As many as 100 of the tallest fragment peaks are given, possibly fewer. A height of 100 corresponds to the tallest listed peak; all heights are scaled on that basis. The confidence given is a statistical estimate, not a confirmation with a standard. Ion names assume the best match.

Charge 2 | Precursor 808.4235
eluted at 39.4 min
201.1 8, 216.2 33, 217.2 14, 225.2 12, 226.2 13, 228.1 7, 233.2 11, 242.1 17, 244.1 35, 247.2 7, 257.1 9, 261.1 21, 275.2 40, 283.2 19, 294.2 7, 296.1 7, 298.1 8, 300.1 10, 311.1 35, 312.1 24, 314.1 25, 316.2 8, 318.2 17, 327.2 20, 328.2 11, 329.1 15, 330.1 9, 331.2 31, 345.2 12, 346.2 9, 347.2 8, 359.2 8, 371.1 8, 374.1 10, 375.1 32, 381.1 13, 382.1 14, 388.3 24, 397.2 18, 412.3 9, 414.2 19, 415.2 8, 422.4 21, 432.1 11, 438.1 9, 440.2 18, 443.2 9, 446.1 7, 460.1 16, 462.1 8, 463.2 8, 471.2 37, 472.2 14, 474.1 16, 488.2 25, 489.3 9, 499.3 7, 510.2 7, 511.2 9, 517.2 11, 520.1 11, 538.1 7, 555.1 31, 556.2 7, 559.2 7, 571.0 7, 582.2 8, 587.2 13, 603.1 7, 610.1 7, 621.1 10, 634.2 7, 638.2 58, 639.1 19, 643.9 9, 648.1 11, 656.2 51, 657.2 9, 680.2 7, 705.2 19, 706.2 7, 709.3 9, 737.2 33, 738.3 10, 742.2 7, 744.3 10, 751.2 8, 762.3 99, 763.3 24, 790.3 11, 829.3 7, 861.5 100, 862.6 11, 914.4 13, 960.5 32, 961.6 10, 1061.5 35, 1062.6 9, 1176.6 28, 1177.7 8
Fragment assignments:
- y2+, 275.2
- y3+, 388.3
- y4+, 517.2
- y6+, 705.2
- y7+, 762.3
- y8+, 861.5
- y9+, 960.5
- y10+, 1061.5
- y11+, 1176.6
- b2+, 225.2
- b4+, 440.2
- b5+, 555.1
- b6+, 656.2
- y2-H2O+, 257.1
- y3-NH3+, 371.1
- y4-H2O+, 499.3
- b3-H2O+, 294.2
- b5-NH3+, 538.1
- b6-H2O+, 638.2
- a4+, 412.3
- b5+ 13C, 556.2
- b6+ 13C, 657.2
- y6+ 13C, 706.2
- y7+ 13C, 763.3
- y8+ 13C, 862.6
- y9+ 13C, 961.6
- y10+ 13C, 1062.6
- y11+ 13C, 1177.7
Assignment: [-17.0265]-QLSQDTVVGGMEIKK (very high)
Modified residues: cyclisation to pyroglutamate on the N-terminus; Formula: C69H118N18O24S; Calculated monoisotopic mass: 1614.8287 Da; Backbone bonds with an ion: 10 of 14; Source protein: Pulcherriminic acid synthase (cypX, O34926); Location: 286-300; Species: Bacillus subtilis; Measured neutral mass: 1614.832 Da; Order taken from the database: Q1-L2, S3-Q4, G10-M11

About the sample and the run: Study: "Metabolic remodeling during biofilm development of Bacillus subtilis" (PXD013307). Species of origin: Bacillus subtilis subsp. subtilis NCIB 3610 = ATCC 6051 = DSM 10. Sample details: strain: NCIB 3610; material: pellicle biofilm cells; time: 28 h. Peptides were generated by digestion with trypsin. The fragmentation method was HCD. Fragment masses are of low resolution, good to about 0.5 m/z.